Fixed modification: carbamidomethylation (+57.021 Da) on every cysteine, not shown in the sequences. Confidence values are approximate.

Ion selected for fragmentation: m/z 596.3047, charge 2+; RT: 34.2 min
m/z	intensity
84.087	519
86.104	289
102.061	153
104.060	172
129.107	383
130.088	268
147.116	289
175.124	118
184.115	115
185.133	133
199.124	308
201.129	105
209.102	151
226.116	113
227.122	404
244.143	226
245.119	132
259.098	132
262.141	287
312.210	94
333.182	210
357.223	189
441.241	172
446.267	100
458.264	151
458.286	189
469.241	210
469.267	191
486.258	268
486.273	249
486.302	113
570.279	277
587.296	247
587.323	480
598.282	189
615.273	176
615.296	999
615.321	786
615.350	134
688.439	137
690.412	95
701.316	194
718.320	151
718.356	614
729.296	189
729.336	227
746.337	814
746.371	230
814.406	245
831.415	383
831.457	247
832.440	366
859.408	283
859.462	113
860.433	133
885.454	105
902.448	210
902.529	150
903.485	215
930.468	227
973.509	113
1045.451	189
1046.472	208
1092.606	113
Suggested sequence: RSLEEMLADK [0.99]
Mods: none
Molecular formula: C49H86N14O18S
Calculated monoisotopic mass: 1190.5965 Da
Intensity explained: 43%
Protein match: Glutamine synthetase (glnA, P94845)
Residues: 428-437
Observed mass: 1190.595 Da
Order not fixed by the main ion series: R1-S2
Annotated peaks: 147.116 y1; 262.141 y2; 333.182 y3; 446.267 y4; 244.143 b2; 357.223 b3; 486.273 b4; 615.321 b5; 746.337 b6; 859.408 b7; 930.468 b8; 130.088 y1-17; 245.119 y2-17; 227.122 b2-17; 469.241 b4-17; 598.282 b5-17; 729.336 b6-17; 587.323 a5; 718.356 a6; 831.457 a7; 587.296 precursor-18^2

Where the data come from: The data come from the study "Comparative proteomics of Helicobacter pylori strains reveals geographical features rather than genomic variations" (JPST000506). Experimental condition: organism: Helicobacter pylori. The proteins were cleaved with trypsin.